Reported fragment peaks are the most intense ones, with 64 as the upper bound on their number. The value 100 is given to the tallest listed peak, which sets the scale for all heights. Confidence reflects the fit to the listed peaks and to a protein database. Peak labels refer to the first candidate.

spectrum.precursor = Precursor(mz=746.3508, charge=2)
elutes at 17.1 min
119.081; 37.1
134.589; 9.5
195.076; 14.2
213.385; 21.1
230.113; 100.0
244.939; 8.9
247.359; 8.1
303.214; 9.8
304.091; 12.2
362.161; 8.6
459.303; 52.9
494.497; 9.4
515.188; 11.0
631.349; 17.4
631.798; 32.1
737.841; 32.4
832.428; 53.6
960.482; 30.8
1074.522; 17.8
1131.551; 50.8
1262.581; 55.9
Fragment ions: {"b2": 230.113, "y2": 303.214, "y4": 459.303, "b5-NH3": 515.188, "y6": 631.349, "y13++": 631.798, "prec-NH3++": 737.841, "y9": 832.428, "y10": 960.482, "y11": 1074.522, "y12": 1131.551, "y13": 1262.581}
Assignment: TQMGNQGGSGDGVRK - 99%
Modifications: none
Calculated mass: 1490.6896 Da
Backbone bonds with an ion: 8 of 14
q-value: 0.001
Termini: one end was not made by the enzyme
Order not shown by the fragments: T1-Q2, G7-S9, G10-D11, G12-V13, R14-K15

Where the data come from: The sample under study is from Maribacter sp. MAR_2009_72. The proteins were cleaved with trypsin. Fragmentation was carried out by HCD, with Q Exactive HF as the instrument.